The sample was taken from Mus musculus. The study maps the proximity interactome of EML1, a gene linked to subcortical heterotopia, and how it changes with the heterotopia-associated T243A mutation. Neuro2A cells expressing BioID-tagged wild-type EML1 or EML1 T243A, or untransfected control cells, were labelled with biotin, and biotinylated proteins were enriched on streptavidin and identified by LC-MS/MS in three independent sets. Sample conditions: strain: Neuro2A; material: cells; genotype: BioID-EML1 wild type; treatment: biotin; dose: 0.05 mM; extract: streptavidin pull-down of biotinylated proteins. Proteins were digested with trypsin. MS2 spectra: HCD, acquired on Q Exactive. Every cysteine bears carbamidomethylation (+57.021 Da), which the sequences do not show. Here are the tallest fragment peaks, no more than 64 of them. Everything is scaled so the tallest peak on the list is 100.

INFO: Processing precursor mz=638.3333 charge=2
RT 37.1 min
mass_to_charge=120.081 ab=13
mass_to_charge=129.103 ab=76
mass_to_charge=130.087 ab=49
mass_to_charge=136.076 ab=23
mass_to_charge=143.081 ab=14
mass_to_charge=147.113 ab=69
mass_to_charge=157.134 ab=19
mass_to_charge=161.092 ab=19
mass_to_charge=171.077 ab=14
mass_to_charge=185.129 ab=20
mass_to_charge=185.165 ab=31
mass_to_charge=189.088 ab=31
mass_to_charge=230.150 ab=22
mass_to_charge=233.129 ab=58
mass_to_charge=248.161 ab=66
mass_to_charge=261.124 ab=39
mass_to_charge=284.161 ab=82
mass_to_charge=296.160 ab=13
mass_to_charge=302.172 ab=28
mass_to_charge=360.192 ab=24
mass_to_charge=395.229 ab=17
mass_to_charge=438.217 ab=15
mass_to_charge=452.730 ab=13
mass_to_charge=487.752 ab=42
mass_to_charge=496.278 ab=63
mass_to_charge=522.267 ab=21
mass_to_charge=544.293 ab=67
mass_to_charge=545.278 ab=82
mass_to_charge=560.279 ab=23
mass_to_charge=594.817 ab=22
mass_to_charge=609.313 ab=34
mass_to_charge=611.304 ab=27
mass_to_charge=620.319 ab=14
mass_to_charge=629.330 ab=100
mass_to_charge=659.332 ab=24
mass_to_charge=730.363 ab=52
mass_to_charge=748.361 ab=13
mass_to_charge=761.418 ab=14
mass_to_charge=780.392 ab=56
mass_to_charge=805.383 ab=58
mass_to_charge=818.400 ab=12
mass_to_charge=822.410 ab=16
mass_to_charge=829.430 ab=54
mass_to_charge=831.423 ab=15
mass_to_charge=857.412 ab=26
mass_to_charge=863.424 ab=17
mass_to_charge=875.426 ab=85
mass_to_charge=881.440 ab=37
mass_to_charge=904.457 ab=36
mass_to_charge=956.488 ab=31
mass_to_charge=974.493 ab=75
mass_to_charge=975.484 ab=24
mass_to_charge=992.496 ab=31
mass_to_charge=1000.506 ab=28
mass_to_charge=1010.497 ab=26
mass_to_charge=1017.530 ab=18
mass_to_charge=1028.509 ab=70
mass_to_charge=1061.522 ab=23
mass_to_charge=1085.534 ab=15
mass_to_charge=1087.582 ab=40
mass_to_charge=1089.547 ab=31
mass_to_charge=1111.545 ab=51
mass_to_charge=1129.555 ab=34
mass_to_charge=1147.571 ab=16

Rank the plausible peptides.
* KTVHYNPTSTK | strong

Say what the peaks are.
y1 147.113 | y2 248.161 | y10 1147.571 | b2 230.150 | b5 629.330 | b9 1028.509 | b10 1129.555 | y1-H2O 129.103 | y1-NH3 130.087 | b7-H2O 822.410 | b9-H2O 1010.497 | b10-H2O 1111.545 | Y immonium 136.076